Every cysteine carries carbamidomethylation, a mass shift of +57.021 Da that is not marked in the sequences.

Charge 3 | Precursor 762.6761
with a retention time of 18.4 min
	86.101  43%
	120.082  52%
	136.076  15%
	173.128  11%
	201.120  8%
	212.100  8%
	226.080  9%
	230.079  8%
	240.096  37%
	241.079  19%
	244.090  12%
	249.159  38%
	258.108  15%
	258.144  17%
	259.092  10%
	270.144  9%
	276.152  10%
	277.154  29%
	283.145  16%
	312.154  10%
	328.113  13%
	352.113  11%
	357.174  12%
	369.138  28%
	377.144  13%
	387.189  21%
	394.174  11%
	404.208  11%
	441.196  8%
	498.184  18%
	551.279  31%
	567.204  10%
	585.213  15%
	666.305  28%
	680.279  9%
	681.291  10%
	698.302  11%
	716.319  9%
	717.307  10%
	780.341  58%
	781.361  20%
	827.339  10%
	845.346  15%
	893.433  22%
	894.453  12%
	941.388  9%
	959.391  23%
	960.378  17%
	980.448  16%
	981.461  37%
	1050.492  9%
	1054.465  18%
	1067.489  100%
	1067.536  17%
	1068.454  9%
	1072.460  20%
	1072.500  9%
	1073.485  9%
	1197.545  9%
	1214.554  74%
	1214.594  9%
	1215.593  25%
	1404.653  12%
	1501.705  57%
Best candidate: EQEESLENIFSSLNDFQEK [firm, 99%]
PTMs: none | Formula: C98H148N24O39 | Monoisotopic mass: 2285.0336 Da | Intensity explained: 61% | Precursor neutral mass: 2285.006 Da | Order taken from the database: E1-Q2, E3-L6, E18-K19
Peak annotations:
* 1067.489 = y9
* 1214.554 = y10
* 780.341 = y6
* 120.082 = imm. F
* 240.096 = b2-H2O
* 551.279 = y4
* 369.138 = b3-H2O
* 666.305 = y5
* 959.391 = b8
* 893.433 = y7
* 387.189 = y3-NH3
* 1072.460 = b9
* 241.079 = b2-NH3
* 1054.465 = b9-H2O
* 498.184 = b4-H2O
* 258.144 = y2-H2O
* 980.448 = y8
* 258.108 = b2
* 845.346 = b7
* 585.213 = b5-H2O
* 377.144 = int. NDF
* 244.090 = int. EN
* 357.174 = int. LEN
* 404.208 = y3
* 698.302 = b6-H2O
* 173.128 = int. SL-CO
* 259.092 = int. EE
* 276.152 = y2
* 827.339 = b7-H2O
* 1050.492 = y9-NH3
* 226.080 = int. EN-H2O
* 1197.545 = y10-NH3
* 716.319 = b6
* 941.388 = b8-H2O
* 201.120 = int. SL

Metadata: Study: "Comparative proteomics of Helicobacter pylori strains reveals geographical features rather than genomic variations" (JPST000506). The sample: organism: Helicobacter pylori. Digestion was done with trypsin.